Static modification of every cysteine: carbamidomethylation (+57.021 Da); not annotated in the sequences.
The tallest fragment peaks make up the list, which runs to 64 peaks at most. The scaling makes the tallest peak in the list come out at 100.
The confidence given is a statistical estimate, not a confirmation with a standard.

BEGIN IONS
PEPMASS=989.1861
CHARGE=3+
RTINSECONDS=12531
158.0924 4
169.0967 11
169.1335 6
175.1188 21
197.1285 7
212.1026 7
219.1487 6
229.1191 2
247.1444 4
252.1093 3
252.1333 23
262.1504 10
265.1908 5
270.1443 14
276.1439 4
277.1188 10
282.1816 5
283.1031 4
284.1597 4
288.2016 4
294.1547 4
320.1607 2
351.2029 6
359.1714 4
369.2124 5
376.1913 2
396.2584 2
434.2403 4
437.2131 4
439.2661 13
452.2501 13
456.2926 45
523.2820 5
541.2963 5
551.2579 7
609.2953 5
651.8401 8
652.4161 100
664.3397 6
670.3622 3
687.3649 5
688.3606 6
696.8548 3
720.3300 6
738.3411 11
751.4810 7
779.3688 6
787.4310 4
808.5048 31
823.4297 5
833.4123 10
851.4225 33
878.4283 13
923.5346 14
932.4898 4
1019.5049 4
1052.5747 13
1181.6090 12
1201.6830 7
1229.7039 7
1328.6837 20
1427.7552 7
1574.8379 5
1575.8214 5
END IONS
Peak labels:
175.12 y1 +R
288.20 y2 +L
456.29 y4 +PA
652.42 y6 +PV
751.48 y7 +V
808.50 y8 +G
923.53 y9 +D
1052.57 y10 +E
1181.61 y11 +E
1328.68 y12 +F
1427.76 y13 +V
1574.84 y14 +F
823.43 y15^2 +A
294.15 b2 +(+27.99)-HK
609.30 b5 +SEV
738.34 b6 +E
851.42 b7 +I
1019.50 b9 +PA
158.09 y1-17
439.27 y4-17
276.14 b2-18
720.33 b6-18
833.41 b7-18
651.84 b12-18^2
687.36 b13-18^2
169.10 internal PA
169.13 internal VP-28
197.13 internal VP
219.15 internal FV-28
229.12 internal EV
247.14 internal FV
252.13 internal PAT-18
270.14 internal PAT
277.12 internal FE
282.18 internal IPA
320.16 internal TAF
369.21 internal PATV
541.30 internal PATVTA
Match: (+27.99)-HKSEVEIPATVTAFVFEEDGVPVPALR (85%)
Modified residues: formylation on the N-terminus; Calculated mass: 2964.5233 Da; Error: +4.4 ppm; Explained intensity: 77%; Backbone bonds with an ion: 18 of 26; Protein match: Beta-adducin (Add2, Q9QYB8); Position in protein: 394-420; Measured neutral mass: 2964.536 Da; Order taken from the database: H1-K2, S3-V5, P8-A9, T10-T12, P22-V23, P24-A25

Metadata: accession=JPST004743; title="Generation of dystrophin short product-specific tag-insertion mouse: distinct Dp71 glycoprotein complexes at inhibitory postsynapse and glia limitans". Source species: Mus musculus. The proteins underwent trypsin digestion. Peptides were fragmented with HCD and the spectra were recorded on Q Exactive.